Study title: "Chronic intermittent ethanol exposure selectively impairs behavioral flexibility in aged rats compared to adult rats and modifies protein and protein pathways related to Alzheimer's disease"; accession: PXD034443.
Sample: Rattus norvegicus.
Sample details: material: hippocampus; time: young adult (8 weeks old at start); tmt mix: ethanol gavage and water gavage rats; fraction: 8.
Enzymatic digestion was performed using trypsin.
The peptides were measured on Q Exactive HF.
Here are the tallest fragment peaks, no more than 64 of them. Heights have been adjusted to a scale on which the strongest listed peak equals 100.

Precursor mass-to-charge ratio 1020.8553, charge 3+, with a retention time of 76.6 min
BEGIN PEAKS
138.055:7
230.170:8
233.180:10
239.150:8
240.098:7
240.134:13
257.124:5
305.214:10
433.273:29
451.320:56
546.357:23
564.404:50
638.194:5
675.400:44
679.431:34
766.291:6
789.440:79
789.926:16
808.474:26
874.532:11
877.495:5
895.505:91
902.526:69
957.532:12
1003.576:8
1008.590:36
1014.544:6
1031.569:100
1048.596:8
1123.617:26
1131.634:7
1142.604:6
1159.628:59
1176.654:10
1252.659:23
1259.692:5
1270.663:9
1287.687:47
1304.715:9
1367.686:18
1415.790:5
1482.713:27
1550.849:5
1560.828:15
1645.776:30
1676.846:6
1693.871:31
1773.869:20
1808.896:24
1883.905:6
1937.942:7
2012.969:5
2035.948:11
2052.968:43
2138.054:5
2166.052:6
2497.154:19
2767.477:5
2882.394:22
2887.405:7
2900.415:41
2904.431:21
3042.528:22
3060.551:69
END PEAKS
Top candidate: QLENLEQQK[TMTpro]YDDEDISEDIK[TMTpro] 0.99
Mods: a TMTpro tag on K9 and a TMTpro tag on K20 | Molecular formula: C119[13C]14H212N28[15N]4O49 | Explained intensity: 48% | Bond coverage: 11 of 19 | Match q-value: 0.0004 | Precursor neutral mass: 3059.544 Da
Annotation: y5 895.505, parent 3060.551, y1 451.320, y2 564.404, b14 2052.968, y6 1008.590, y3 679.431, b11 1693.871, y11 1645.776, y10 1482.713, y7 1123.617, y4 808.474, b12 1808.896, y8 1252.659, b18 2497.154, y9 1367.686, b10++ 789.926, b10-H2O 1560.828, b14-NH3 2035.948, intact tag 305.214, b13 1937.942, b11-NH3 1676.846, b15 2166.052, y5-H2O 877.495, a15 2138.054, internal QQ 257.124, b9 1415.790